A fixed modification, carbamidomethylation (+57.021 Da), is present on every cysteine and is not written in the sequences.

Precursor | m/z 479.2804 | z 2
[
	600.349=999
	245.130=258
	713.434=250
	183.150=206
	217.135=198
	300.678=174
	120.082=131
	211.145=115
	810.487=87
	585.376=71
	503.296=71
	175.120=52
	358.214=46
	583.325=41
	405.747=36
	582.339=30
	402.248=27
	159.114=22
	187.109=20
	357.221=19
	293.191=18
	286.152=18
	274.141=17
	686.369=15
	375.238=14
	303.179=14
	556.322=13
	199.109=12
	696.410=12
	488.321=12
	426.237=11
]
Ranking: {"FPLPTVQR": "confident, 99%"}
Elemental formula: C45H72N12O11 | Precursor mass error: +2.0 ppm | Observed mass: 956.546 Da
Fragment annotation:
600.349  y5
245.130  b2
713.434  y6
183.150  internal PL-CO
217.135  a2
300.678  y5++
120.082  imm(F)
211.145  internal PL
810.487  y7
503.296  y4
175.120  y1
358.214  b3
583.325  y5-NH3
405.747  y7++
582.339  y5-H2O
402.248  y3
357.221  y6++
286.152  y2-NH3
303.179  y2
199.109  internal PT
696.410  y6-NH3
426.237  internal PTVQ

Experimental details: Sample species: Homo sapiens. Fragmented by HCD.